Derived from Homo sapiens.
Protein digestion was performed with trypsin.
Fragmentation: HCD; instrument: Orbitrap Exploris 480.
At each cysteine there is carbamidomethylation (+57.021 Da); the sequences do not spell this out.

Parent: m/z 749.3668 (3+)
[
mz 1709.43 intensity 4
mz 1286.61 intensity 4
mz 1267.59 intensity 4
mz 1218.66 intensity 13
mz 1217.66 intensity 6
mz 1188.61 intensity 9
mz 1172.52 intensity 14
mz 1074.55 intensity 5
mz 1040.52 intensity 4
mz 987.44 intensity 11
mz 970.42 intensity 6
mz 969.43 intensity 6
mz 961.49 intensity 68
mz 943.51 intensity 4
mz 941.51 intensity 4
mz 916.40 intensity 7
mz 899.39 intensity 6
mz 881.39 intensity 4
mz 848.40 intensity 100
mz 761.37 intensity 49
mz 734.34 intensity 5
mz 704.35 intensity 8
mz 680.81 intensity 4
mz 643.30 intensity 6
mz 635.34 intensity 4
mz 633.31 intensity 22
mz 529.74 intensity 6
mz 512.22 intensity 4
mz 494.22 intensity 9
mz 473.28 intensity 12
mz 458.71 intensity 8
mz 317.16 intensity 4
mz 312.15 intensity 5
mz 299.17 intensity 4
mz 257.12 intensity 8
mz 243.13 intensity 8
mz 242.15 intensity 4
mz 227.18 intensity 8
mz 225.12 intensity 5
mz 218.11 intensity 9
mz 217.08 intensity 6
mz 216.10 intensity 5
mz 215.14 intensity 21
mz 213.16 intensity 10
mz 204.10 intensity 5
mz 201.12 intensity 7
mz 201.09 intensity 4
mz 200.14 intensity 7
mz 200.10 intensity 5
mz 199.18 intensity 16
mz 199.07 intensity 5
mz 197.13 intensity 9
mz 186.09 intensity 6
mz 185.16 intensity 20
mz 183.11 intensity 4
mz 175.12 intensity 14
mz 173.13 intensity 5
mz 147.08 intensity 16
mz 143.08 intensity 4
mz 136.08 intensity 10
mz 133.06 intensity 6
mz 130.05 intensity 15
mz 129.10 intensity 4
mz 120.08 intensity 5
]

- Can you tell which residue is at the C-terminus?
  R (arginine).

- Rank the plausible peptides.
  ELSENSQQAANILSGACGLQR
Estimated probability: 99%
Runners-up: none close

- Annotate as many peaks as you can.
    143.08 int AA
  175.12 y1
  183.11 int LS-H2O
  186.09 int AN
  199.07 int SE-H2O
  199.18 int IL-CO
  200.10 int QA
  201.12 int LS
  215.14 a2
  216.10 int SQ
  217.08 int SE
  225.12 b2-H2O
  227.18 int IL
  242.15 int LQ
  243.13 b2
  257.12 int QQ
  299.17 int ANI
  312.15 b3-H2O
  317.16 y5 2+
  473.28 y4
  633.31 y5
  704.35 y6
  761.37 y7
  848.40 y8
  899.39 b8-NH3
  916.40 b8
  961.49 y9
  969.43 b9-H2O
  970.42 b9-NH3
  987.44 b9
  1172.52 b11
  1188.61 y11
  1267.59 b12-H2O

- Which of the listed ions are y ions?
  y1, y4, y5, y6, y7, y8, y9 and y11.

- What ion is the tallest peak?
  The peak at m/z 848.40 is y8: the last 8 residues (SGACGLQR), charge 1+.

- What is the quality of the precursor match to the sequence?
  The calculated m/z equals 749.3658; accordingly, the error equals +1.3 ppm.

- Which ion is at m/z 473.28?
  The peak at m/z 473.28 is y4: the last 4 residues (GLQR), charge 1+.